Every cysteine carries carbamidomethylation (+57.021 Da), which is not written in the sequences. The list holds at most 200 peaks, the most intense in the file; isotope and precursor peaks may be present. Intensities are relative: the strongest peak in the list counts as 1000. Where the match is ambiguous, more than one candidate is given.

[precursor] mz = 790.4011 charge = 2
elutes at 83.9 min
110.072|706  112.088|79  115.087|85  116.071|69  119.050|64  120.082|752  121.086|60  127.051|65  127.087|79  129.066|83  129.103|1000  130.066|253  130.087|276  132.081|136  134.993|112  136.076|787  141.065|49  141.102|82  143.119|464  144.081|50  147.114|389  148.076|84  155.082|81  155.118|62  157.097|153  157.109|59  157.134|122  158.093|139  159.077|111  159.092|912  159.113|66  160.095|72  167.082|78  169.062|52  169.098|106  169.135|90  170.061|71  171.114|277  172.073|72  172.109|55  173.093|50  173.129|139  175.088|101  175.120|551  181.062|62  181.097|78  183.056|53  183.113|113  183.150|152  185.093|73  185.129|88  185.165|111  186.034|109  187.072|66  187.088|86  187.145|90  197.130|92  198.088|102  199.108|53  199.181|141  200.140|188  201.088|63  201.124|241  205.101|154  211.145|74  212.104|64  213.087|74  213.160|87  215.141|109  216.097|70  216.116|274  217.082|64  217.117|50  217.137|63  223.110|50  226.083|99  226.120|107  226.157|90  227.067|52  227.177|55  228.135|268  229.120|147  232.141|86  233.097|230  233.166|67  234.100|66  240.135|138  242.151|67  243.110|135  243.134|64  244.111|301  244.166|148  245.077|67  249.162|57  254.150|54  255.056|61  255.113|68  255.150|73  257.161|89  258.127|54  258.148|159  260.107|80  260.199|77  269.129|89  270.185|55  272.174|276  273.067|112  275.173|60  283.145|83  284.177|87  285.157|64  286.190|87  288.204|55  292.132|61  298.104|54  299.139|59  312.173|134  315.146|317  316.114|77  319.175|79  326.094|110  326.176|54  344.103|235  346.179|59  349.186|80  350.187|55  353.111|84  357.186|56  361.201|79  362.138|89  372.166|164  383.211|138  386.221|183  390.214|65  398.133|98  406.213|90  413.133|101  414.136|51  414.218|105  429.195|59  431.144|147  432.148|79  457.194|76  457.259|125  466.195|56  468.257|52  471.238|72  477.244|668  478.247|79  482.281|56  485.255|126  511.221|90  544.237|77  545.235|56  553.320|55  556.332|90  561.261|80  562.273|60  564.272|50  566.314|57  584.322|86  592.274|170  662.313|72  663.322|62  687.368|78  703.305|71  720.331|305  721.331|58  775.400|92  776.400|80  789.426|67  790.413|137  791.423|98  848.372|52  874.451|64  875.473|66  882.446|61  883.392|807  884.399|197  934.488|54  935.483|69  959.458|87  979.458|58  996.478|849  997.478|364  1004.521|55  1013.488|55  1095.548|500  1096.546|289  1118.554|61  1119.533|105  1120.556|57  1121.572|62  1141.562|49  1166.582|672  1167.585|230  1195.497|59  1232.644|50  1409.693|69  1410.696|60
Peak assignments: immonium R-NH3 112.088; immonium Y 136.076; a2 143.119; y1-H2O 157.109; y1-NH3 158.093; immonium W 159.092; immonium W M+1 160.095; b2 171.114; y1 175.120; int. ASG-H2O 198.088; a3 200.140; int. ASG 216.097; b3 228.135; y2 232.141; int. GWA 315.146; y3 319.175; a4 386.221; y4 390.214; b4 414.218; a5 457.259; y5 477.244; y5 M+1 478.247; b5 485.255; b6-H2O 566.314; b6 584.322; y6 592.274; y7-NH3 703.305; y7 720.331; y7 M+1 721.331; y8 883.392; y8 M+1 884.399; y9-NH3 979.458; y9 996.478; y9 M+1 997.478; y10 1095.548; y10 M+1 1096.546; y11 1166.582; y11 M+1 1167.585; y13 1409.693; y13 M+1 1410.696
Putative IDs:
* GIGWAVLYQDSASGR, 99%
Modifications: none
Elemental formula: C70H106N20O22
Calculated mass: 1578.7791 Da
Error: +5.4 ppm
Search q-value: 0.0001
Order not shown by the fragments: G1-I2
Looks chimeric with: TMLIDEVLTPDSSR, 2+, precursor 788.90. Ions: b2 233.097; b3 346.179; y3 349.186; y5 561.261; y6 662.313; y7 775.400

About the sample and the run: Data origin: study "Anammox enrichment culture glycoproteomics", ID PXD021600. The study's record names Candidatus Kuenenia stuttgartensis and Candidatus Brocadia sapporoensis. The sample: material: enrichment culture biomass. Protease: trypsin. Which instrument and fragmentation? Q Exactive and HCD.